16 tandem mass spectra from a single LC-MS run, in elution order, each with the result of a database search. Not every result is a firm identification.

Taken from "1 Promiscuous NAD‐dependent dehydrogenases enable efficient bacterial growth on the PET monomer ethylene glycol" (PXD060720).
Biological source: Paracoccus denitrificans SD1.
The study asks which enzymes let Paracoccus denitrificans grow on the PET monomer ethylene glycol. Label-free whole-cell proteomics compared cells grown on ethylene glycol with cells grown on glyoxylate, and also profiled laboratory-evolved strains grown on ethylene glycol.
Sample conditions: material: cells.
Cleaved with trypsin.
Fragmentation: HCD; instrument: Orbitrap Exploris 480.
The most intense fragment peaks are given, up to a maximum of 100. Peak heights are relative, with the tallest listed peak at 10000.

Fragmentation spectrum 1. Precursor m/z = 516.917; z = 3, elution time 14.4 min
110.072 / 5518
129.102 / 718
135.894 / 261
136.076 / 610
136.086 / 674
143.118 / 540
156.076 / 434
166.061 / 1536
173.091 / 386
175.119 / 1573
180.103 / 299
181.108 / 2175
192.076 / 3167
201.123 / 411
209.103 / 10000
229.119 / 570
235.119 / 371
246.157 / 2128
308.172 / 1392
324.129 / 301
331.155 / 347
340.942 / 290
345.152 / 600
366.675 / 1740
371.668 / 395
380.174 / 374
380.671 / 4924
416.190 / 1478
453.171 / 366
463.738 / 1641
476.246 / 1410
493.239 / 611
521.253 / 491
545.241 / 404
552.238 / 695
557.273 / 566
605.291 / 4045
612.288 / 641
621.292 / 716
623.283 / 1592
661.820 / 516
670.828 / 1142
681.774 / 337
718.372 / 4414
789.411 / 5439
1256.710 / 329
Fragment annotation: none made
Putative peptide: no reliable match
Part of the spectrum fits: AHVEANHAIETEAR, 3+, precursor 516.59. Ions: y1 175.12, b2 209.10, y2 246.16, b3 308.17, y4 476.25, y5 605.29, y6 718.37, y7 789.41

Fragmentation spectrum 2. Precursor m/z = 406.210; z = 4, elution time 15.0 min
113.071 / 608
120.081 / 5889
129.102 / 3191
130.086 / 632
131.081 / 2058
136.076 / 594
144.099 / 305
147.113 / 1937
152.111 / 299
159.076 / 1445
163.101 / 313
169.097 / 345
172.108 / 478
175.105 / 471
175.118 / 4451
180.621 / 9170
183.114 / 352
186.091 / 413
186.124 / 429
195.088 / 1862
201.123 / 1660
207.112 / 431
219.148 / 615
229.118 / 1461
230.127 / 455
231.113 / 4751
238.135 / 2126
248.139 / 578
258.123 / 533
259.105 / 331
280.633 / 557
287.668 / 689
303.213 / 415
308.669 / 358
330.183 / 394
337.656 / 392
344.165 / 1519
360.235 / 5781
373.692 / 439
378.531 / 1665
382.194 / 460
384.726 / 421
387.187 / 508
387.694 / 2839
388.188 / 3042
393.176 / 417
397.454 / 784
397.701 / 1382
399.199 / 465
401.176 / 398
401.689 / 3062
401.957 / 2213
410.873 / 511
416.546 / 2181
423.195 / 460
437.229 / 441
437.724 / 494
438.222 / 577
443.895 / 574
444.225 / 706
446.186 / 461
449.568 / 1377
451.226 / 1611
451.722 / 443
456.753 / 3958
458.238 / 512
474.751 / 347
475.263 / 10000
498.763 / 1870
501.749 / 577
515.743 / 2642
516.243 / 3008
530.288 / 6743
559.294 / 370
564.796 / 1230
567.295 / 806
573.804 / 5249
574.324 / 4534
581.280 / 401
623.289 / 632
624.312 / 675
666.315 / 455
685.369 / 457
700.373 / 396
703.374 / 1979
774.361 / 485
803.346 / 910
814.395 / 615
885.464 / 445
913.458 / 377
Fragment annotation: none made
Putative peptide: unassigned

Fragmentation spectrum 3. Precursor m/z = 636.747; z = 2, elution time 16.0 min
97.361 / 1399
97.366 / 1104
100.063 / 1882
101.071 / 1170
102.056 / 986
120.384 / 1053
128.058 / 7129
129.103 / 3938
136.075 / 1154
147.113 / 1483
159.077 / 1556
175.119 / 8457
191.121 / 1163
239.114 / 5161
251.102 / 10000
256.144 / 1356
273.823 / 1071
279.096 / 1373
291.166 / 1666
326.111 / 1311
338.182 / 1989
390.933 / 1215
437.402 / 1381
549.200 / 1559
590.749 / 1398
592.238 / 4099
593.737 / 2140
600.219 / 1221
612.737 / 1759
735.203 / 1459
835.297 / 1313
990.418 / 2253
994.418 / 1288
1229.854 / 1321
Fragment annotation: none made
Putative peptide: unidentified

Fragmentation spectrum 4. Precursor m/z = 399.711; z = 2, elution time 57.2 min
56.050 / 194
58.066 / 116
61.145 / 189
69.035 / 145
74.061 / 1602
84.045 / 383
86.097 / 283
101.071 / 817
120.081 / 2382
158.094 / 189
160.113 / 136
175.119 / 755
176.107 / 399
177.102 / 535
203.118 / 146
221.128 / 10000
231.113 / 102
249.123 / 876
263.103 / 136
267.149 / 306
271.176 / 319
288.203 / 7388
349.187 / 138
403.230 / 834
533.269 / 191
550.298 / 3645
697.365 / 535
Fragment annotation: none made
Putative peptide: unassigned

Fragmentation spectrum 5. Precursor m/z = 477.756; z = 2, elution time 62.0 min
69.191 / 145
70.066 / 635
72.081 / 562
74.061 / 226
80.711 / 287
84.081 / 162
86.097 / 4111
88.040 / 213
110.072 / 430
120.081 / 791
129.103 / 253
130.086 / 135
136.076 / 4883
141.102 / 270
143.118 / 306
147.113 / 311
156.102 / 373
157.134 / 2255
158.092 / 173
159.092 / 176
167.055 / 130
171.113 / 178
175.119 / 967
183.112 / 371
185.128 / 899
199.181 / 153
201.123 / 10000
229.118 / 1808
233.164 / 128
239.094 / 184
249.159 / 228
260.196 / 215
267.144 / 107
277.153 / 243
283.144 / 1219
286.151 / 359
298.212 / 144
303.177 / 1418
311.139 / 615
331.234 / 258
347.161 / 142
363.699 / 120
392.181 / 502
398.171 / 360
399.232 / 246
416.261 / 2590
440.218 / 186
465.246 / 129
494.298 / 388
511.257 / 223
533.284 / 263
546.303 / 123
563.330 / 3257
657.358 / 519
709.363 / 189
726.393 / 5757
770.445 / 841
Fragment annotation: none made
Putative peptide: no confident match

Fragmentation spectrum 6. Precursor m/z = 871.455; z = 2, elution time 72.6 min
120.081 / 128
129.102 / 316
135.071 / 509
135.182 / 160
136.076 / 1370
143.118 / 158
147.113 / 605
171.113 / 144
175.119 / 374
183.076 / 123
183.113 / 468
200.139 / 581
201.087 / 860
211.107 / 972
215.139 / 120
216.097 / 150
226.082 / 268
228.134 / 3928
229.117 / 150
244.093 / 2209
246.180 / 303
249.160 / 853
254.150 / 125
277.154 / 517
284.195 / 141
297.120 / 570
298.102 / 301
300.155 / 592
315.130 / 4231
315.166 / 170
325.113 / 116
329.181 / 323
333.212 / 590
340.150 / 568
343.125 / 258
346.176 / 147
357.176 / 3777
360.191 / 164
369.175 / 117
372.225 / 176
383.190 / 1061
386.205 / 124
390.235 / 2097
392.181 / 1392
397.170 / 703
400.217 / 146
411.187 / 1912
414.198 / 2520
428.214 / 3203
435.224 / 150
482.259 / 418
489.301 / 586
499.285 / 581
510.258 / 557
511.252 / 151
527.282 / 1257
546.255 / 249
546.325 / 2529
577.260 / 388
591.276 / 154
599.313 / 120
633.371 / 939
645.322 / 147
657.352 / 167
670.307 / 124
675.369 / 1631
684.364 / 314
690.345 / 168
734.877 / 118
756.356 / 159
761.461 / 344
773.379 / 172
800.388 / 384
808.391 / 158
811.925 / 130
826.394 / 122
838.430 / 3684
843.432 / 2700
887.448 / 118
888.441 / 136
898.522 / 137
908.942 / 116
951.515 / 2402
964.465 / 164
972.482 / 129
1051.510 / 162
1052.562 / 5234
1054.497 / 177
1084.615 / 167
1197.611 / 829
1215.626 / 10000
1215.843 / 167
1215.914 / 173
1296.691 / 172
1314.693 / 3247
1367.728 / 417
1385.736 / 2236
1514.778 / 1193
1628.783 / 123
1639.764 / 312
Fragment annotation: none made
Putative peptide: unassigned

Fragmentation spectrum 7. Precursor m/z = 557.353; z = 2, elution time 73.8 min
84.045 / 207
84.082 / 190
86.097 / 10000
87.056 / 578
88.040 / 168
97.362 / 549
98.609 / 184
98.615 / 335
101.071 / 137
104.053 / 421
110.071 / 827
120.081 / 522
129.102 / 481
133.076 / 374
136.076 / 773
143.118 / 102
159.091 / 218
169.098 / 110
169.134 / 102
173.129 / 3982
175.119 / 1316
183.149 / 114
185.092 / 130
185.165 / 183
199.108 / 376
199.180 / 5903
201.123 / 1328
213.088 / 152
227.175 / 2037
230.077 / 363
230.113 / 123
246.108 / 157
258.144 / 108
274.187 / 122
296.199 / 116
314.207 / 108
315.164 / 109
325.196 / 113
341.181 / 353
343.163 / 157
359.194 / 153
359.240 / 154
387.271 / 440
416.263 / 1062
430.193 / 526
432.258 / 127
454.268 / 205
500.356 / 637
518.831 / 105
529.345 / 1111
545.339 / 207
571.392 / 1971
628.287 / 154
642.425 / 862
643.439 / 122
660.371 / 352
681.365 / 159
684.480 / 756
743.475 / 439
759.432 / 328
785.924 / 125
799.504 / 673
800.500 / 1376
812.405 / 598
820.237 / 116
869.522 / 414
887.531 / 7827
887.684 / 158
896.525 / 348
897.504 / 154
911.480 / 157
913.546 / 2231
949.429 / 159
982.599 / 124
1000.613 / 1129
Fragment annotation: none made
Putative peptide: no confident match
Part of the spectrum fits: SLNDIAILVR, 2+, precursor 557.33. Ions: y1 175.12, b2 201.12, y2 274.19, b3 315.16, y3 387.27, b4 430.19, y4 500.36, y5 571.39, y6 684.48, y7 799.50, y8 913.55

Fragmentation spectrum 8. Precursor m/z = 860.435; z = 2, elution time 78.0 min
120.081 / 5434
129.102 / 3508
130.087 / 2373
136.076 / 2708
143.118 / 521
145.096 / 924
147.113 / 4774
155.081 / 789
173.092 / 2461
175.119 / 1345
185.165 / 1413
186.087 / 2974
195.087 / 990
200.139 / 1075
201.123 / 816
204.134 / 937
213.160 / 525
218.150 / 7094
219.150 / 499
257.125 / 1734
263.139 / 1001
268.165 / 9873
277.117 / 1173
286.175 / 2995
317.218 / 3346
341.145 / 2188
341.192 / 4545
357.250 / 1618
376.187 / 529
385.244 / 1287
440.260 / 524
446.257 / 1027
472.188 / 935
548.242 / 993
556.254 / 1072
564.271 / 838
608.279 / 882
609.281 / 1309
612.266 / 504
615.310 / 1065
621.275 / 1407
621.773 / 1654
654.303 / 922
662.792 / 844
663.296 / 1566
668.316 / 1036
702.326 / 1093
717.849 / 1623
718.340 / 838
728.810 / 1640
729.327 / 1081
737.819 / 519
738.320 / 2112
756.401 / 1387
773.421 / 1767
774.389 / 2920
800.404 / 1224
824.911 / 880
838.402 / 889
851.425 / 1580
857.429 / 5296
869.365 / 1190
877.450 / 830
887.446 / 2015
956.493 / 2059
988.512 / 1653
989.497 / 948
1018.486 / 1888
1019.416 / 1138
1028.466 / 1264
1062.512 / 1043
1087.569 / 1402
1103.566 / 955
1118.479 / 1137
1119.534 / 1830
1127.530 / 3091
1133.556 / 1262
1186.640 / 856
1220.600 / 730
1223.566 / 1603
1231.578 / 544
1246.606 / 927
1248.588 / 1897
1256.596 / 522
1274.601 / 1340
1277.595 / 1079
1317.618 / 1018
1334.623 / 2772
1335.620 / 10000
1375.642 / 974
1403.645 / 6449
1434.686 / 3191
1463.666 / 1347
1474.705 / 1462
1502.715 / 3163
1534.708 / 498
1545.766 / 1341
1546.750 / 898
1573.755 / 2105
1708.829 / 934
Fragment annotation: none made
Putative peptide: no peptide assigned

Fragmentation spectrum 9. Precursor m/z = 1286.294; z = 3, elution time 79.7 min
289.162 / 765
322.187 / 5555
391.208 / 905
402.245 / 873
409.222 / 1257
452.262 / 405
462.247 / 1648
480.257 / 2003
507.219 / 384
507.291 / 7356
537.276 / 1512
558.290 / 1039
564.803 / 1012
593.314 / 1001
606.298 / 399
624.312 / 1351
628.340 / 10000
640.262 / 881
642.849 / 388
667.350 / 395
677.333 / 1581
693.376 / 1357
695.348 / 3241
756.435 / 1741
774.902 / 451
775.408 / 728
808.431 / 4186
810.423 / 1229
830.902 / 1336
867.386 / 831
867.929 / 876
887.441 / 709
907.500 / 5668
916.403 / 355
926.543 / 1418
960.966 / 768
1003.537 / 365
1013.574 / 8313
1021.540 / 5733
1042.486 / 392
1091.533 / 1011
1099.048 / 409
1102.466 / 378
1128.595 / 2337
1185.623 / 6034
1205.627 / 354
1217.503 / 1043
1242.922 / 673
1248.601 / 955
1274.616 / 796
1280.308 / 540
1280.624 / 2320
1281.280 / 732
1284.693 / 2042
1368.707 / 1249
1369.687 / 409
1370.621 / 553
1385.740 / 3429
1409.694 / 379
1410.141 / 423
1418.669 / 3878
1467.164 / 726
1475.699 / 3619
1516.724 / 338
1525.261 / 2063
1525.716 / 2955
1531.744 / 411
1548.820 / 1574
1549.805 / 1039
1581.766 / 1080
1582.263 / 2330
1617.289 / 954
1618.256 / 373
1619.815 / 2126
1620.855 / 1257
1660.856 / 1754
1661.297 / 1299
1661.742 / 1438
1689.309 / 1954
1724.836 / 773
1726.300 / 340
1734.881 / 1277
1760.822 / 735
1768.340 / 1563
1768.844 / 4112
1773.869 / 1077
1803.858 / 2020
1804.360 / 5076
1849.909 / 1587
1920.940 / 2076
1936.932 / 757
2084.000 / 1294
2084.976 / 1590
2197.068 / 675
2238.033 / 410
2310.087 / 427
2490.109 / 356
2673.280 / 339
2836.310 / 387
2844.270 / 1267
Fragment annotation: none made
Putative peptide: unassigned

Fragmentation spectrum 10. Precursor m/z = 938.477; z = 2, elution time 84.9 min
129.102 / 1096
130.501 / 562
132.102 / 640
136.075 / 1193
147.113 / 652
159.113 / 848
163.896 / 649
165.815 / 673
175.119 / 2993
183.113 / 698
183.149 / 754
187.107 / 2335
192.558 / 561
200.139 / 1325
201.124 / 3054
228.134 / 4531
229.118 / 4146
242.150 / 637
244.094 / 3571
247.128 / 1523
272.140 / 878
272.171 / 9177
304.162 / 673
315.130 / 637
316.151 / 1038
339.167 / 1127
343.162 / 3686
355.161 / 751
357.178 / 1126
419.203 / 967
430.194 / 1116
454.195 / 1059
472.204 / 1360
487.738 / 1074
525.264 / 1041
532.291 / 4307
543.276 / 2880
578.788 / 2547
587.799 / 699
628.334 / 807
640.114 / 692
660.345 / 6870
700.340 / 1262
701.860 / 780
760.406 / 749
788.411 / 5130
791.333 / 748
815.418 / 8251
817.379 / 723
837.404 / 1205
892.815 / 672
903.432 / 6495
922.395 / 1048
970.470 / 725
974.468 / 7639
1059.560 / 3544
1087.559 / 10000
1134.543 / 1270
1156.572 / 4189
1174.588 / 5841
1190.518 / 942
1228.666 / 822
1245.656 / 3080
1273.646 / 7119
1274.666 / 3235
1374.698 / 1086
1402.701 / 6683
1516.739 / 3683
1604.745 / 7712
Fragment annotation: none made
Putative peptide: no confident match

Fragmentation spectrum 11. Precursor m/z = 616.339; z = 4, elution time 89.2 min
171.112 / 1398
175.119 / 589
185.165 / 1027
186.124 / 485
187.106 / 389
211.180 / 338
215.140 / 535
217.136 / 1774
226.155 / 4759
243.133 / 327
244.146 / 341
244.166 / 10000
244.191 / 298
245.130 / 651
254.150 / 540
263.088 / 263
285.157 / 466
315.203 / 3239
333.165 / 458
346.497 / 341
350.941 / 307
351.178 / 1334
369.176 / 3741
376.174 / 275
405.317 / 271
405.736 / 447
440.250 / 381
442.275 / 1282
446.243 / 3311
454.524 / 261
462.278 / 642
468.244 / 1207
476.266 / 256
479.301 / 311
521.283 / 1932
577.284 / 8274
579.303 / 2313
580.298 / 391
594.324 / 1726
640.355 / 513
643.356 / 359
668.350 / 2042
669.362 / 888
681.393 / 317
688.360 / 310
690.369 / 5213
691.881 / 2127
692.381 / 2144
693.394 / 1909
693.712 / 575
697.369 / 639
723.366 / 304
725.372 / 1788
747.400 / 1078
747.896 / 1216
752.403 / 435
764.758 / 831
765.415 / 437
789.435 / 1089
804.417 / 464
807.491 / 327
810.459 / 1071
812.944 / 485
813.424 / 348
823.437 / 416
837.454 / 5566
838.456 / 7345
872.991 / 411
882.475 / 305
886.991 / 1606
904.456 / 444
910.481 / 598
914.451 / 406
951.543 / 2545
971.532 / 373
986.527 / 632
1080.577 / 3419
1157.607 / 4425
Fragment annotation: none made
Putative peptide: none found

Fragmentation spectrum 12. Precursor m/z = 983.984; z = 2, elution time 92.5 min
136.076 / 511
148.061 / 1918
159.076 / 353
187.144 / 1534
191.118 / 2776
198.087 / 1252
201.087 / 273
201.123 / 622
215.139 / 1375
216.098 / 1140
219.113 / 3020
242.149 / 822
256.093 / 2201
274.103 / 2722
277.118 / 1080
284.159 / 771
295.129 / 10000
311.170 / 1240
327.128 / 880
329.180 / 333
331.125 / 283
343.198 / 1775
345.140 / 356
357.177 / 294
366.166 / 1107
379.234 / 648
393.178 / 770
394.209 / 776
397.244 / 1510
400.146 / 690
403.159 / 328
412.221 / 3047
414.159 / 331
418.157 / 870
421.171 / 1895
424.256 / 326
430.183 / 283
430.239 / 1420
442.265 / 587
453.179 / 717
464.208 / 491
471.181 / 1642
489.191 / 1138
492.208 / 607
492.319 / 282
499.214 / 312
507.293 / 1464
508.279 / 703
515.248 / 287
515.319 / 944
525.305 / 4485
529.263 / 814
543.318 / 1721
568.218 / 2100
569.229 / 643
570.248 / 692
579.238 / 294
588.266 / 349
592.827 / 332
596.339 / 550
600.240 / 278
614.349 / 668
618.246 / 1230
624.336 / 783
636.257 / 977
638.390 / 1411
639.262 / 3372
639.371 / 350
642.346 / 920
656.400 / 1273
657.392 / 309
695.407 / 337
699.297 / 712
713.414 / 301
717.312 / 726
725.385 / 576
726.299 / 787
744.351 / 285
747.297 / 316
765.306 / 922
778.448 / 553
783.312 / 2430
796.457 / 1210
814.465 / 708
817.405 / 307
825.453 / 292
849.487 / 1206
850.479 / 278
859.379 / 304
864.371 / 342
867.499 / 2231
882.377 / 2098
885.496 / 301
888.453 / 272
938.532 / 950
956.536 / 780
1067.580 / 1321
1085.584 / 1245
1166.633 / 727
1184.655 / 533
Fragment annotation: none made
Putative peptide: none found

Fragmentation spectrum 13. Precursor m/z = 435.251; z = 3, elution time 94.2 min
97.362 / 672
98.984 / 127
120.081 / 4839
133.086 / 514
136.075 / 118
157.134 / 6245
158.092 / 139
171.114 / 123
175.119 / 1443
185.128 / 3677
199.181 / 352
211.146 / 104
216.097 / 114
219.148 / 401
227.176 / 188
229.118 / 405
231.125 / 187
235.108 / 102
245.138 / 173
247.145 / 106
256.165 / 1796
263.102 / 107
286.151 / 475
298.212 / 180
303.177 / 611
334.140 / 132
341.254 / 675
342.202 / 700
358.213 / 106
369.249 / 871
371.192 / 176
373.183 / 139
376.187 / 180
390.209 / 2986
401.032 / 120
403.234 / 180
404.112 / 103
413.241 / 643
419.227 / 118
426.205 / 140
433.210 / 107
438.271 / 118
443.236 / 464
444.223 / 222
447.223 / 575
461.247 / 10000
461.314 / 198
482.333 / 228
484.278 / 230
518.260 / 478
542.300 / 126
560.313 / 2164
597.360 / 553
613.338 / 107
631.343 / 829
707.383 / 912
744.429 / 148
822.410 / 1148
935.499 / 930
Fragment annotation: none made
Putative peptide: none found

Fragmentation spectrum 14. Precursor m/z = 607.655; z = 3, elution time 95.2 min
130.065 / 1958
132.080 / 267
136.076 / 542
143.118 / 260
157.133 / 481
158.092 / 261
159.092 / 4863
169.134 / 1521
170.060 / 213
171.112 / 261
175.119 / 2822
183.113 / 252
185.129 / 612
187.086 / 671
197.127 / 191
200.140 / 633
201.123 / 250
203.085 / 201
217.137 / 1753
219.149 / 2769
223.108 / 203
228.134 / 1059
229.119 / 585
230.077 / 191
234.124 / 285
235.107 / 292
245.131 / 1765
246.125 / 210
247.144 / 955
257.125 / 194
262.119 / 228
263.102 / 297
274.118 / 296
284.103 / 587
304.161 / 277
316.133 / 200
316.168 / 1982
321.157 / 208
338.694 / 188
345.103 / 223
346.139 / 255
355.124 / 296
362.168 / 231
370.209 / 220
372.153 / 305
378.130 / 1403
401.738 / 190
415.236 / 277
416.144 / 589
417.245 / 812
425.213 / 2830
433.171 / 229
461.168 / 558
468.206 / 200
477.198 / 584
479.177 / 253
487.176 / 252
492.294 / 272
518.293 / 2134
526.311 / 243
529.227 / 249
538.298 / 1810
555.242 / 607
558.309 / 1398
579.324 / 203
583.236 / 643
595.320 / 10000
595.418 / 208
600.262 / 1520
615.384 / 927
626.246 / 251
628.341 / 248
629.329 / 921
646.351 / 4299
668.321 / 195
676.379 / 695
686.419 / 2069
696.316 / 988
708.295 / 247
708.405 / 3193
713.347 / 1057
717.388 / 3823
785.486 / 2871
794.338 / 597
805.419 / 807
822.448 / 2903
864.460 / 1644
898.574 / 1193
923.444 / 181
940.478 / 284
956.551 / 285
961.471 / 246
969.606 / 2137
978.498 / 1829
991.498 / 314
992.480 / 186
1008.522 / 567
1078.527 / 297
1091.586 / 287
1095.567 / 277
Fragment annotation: none made
Putative peptide: unidentified
Part of the spectrum fits: VFDDFTSWNLGLSYR, 3+, precursor 607.29. Ions: y1 175.12, b2 247.14, b3 362.17, y3 425.21, b4 477.20, y4 538.30, y5 595.32, y6 708.41, y7 822.45, y8 1008.52

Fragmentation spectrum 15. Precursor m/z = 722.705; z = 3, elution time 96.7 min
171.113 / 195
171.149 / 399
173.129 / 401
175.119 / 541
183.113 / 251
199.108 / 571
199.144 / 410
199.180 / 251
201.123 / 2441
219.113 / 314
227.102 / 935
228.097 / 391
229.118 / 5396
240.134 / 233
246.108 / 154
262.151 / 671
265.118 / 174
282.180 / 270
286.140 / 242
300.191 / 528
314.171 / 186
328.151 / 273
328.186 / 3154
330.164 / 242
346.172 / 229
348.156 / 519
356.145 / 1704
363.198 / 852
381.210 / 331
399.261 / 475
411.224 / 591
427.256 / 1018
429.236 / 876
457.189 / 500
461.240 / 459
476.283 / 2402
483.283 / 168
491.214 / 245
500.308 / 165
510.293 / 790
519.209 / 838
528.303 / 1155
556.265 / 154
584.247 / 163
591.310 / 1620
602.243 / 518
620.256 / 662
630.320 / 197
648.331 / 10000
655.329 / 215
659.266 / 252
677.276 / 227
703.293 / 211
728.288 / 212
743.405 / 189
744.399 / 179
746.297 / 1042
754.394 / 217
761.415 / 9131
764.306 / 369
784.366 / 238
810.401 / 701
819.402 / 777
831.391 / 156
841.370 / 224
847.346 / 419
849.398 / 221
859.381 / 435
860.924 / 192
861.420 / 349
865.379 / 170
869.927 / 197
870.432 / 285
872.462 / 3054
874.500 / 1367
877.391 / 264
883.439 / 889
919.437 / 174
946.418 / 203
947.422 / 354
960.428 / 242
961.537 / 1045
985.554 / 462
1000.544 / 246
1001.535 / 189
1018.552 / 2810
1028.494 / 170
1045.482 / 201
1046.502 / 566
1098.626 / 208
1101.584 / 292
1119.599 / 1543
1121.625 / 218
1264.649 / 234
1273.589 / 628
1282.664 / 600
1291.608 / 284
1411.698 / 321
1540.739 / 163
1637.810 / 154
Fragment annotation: none made
Putative peptide: no peptide assigned
Part of the spectrum fits: VEVVTPEEYTGSIIGDLTSR, 3+, precursor 722.37. Ions: y1 175.12, b2 229.12, y2 262.15, b3 328.19, y3 363.20, b4 427.26, y4 476.28, b5 528.30, y5 591.31, y6 648.33, b7 754.39, y7 761.42, y8 874.50, b8 883.44, y9 961.54, y10 1018.55, b9 1046.50, y11 1119.60, y12 1282.66, b12 1291.61, y13 1411.70, y14 1540.74, y15 1637.81

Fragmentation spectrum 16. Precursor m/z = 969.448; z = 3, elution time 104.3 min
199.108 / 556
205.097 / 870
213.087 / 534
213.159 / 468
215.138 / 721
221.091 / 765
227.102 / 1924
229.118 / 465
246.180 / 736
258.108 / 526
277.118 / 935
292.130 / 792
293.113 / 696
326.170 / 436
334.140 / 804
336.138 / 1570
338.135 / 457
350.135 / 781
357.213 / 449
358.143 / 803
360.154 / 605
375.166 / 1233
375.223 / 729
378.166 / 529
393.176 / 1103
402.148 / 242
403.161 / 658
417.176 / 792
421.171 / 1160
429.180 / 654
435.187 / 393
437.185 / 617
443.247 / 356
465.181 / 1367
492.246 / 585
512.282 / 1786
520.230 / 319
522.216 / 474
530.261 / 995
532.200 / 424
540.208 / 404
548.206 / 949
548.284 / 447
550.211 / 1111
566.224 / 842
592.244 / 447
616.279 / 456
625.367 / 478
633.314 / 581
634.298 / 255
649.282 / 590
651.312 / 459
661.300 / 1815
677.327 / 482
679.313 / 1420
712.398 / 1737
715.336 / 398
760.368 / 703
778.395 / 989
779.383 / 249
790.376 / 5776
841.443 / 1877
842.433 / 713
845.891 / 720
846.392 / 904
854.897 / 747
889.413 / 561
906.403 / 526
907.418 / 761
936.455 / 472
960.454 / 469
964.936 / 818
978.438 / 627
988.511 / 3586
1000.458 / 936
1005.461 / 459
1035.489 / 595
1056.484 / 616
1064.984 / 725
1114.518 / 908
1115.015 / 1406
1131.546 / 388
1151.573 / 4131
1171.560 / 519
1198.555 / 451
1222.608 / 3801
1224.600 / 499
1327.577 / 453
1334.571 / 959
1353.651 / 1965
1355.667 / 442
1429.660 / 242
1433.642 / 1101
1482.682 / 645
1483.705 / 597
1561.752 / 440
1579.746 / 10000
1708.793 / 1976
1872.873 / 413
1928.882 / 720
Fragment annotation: none made
Putative peptide: not identified